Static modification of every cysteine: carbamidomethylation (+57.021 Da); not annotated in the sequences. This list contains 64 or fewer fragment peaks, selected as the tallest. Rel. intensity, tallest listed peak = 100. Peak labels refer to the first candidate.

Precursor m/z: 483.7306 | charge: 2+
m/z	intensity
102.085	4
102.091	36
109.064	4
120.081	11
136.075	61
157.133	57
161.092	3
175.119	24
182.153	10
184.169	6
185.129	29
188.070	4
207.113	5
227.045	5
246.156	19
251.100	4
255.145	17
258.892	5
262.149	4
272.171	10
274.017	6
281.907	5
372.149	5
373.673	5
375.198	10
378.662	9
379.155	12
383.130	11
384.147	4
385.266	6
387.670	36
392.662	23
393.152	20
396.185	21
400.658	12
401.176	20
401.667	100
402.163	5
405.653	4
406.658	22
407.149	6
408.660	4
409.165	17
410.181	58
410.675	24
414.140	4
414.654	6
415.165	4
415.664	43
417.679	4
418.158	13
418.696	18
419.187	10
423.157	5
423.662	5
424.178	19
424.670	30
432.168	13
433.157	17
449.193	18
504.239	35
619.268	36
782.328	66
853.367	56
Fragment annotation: y1 175.12, y2 246.16, y3 375.20, y4 504.24, y5 619.27, y6 782.33, y7 853.37, b2 185.13, a2 157.13, immonium Y 136.08
Likeliest peptide: IAYDEEAR
Est. probability: 99%
Mods: none
Formula: C41H63N11O16
Matched intensity: 34%
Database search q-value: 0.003
Specificity: one end was not made by the enzyme
Stretches of unproven order: none

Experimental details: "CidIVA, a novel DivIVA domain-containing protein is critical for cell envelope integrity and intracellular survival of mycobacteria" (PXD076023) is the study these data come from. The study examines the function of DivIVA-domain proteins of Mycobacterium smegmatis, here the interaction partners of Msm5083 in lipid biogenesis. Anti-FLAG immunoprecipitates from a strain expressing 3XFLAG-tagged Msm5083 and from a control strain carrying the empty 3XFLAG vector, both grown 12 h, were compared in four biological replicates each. Experimental condition: organism: Mycobacterium smegmatis; material: cell lysate immunoprecipitate; treatment: anti-FLAG pull-down; time: 12 h growth. The protease used was trypsin. Spectra were acquired by HCD fragmentation; the instrument was orbitrap.